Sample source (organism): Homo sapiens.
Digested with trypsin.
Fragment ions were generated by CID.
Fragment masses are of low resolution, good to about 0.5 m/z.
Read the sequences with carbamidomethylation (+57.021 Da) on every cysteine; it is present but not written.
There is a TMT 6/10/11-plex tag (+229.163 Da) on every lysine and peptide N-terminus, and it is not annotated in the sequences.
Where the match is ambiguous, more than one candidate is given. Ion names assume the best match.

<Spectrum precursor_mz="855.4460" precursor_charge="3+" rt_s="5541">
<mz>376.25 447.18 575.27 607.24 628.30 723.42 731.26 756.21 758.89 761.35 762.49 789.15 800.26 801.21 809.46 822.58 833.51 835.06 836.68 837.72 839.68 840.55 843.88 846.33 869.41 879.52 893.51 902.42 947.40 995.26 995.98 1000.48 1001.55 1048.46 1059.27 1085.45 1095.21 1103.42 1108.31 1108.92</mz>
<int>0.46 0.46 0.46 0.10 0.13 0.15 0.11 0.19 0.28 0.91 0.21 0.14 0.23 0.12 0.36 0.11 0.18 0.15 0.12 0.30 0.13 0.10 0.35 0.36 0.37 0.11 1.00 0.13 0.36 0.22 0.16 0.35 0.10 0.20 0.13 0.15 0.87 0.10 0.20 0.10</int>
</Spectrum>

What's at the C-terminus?
K, lysine.

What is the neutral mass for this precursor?
Take the m/z, subtract 1.00728, multiply what remains by 3, and you get 2563.316 Da.

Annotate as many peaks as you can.
y1 +K at 376.25 | y2 +A at 447.18 | y3 +Q at 575.27 | y4 +W at 761.35 | y5 +W at 947.40 | y6 +T at 1048.46 | b4 at 628.30 | b5 +Q at 756.21 | b6 +I at 869.41 | b7 +M at 1000.48 | b11²⁺ at 723.42 | b12²⁺ +A at 758.89 | b13²⁺ +T at 809.46 | b14²⁺ +W at 902.42 | b15²⁺ +W at 995.26 | b16²⁺ +Q at 1059.27 | b17²⁺ +A at 1095.21 | b13-H2O²⁺ at 800.26 | b14-H2O²⁺ at 893.51 | y4 isotope at 762.49 | b7 isotope at 1001.55

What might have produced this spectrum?
GDILQIMSQDDATWWQAK (99%)

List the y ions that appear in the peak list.
y1, y2, y3, y4, y5 and y6.

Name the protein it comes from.
MAGUK p55 subfamily member 7 (MPP7, Q5T2T1), residues 259 to 276.

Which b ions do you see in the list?
b4, b5, b6, b7, b11, b12, b13, b14, b15, b16 and b17.